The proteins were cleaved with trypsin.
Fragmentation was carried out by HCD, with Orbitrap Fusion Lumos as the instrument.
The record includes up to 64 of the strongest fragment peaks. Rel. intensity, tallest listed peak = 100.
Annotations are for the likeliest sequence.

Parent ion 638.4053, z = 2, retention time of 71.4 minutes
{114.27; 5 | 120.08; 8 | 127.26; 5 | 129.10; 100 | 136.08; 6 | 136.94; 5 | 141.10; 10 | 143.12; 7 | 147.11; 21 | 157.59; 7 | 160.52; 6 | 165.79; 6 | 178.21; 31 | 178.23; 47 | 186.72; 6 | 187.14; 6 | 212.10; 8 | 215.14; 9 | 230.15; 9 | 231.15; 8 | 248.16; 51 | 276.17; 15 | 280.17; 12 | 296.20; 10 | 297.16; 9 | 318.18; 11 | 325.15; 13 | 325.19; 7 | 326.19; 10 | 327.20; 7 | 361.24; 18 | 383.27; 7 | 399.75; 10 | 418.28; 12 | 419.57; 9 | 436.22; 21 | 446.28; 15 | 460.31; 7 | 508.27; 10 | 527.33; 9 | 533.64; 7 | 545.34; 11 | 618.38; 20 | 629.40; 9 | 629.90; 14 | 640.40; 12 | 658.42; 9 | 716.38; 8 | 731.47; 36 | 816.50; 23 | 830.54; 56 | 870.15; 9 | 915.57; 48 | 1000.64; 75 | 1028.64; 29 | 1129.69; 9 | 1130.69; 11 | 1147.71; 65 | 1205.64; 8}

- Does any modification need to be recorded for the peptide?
  No, none to report.

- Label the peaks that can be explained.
  y1+ +K at 147.11 | y2+ +T at 248.16 | y3+ +I at 361.24 | y4+ +V at 460.31 | y6+ +SA at 618.38 | y7+ +L at 731.47 | y8+ +V at 830.54 | y10+ +GI at 1000.64 | y11+ +F at 1147.71 | b2+ +KF at 276.17 | b4+ +GI at 446.28 | b5+ +V at 545.34 | b6+ +L at 658.42 | b8+ +SA at 816.50 | b9+ +V at 915.57 | b10+ +I at 1028.64 | b11+ +T at 1129.69 | y1-H2O+ at 129.10 | y2-H2O+ at 230.15 | y11-NH3+ at 1130.69 | b5-H2O+ at 527.33 | b8-H2O++ at 399.75 | prec-H2O++ at 629.40 | prec-NH3++ at 629.90 | internal-IT-CO at 187.14 | internal-IT at 215.14 | internal-FGI at 318.18 | internal-GIVL at 383.27 | imm. F at 120.08

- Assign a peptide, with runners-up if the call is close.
    KFGIVLSAVITK, 0.99